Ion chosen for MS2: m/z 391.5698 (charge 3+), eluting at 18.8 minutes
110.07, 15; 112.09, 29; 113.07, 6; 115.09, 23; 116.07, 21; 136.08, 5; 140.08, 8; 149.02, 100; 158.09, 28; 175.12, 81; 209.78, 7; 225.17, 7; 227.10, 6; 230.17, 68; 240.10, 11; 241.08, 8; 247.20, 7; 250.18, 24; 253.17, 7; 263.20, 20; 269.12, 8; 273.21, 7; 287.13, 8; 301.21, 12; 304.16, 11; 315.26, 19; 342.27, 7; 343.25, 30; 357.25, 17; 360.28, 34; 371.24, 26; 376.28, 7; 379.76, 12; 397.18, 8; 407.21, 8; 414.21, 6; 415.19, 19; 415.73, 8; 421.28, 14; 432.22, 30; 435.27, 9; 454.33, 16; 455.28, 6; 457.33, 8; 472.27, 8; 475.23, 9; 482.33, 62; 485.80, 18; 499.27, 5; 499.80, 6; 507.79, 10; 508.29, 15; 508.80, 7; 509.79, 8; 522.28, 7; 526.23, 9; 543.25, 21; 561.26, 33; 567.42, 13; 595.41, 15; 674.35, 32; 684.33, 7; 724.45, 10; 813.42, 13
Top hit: [TMT6plex]-IRIEQER
Reliability: favoured, 80%
Runners-up: [TMT6plex]-LRLEQER - outside chance, 20%
The sequence fits with Ile and with Leu.
Neutral mass: 1171.688 Da
Identified fragments, taking the likeliest candidate:
ion	m/z
y1	175.12
y2	304.16
y3	432.22
y4	561.26
y5	674.35
y6^2	415.73
b1	343.25
b2^2	250.18
b4^2	371.24
b5^2	435.27
b6^2	499.80
y1-NH3	158.09
y2-NH3	287.13
y3-H2O	414.21
y3-NH3	415.19
y4-H2O	543.25
y6-NH3	813.42
y6-NH3^2	407.21
b2-NH3	482.33
b3-NH3	595.41
b4-NH3	724.45
a1	315.26
immonium R-NH3	112.09
tag ion	230.17

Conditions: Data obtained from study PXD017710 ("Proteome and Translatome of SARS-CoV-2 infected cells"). The sample analysed here came from Homo sapiens. Conditions of this sample: run type: fraction series; material: cells; fraction: 3. For digestion, trypsin was used. Fragment spectra were generated by HCD and measured on Q Exactive HF.